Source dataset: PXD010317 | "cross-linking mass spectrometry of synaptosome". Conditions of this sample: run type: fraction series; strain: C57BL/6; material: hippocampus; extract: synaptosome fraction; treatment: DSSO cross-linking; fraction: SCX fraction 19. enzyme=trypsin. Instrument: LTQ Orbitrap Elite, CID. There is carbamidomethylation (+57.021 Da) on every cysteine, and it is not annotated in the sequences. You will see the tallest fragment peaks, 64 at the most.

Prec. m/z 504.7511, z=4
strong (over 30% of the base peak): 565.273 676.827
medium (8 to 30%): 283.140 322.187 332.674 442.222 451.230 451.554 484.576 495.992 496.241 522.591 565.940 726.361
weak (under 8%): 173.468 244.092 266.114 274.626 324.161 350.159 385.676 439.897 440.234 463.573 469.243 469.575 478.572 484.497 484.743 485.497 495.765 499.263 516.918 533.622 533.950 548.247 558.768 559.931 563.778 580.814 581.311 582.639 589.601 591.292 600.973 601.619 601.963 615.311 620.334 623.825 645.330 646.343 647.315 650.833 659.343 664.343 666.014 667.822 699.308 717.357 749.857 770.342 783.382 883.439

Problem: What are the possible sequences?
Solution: GLHEFDALKDPEVNEFR, 99%

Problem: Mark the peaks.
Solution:
676.827  b(12)²⁺
565.273  y(4)
726.361  b(13)²⁺
484.576  b(13)³⁺
332.674  y(5)²⁺
283.140  y(4)²⁺
451.230  y(3)
451.554  b(12)³⁺
322.187  y(2)
442.222  b(8)²⁺
522.591  b(14)³⁺
664.343  y(5)
717.357  b(13)-H2O²⁺
548.247  y(4)-NH3
324.161  y(5)-NH3²⁺
385.676  b(7)²⁺
647.315  y(5)-NH3
350.159  b(6)²⁺
615.311  y(10)-NH3²⁺
563.778  b(10)²⁺
623.825  y(10)²⁺
667.822  b(12)-H2O²⁺
699.308  b(6)
650.833  y(11)-NH3²⁺
783.382  b(14)²⁺
659.343  y(11)²⁺
770.342  b(7)
440.234  y(11)³⁺+i
558.768  y(9)-NH3²⁺
274.626  y(4)-NH3²⁺
244.092  internal NE
439.897  y(11)³⁺

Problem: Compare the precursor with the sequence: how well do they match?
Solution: +0.2 ppm, based on a calculated m/z of 504.7510.

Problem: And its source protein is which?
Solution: Phosphatidylinositol 4,5-bisphosphate 3-kinase catalytic subunit beta isoform (Pik3cb, Q8BTI9), residues 127 to 143.

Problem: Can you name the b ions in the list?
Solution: b6, b7, b8, b10, b12, b13 and b14.

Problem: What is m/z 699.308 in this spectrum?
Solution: m/z 699.308 is due to b(6), that is, the first 6 residues (GLHEFD), charge 1+.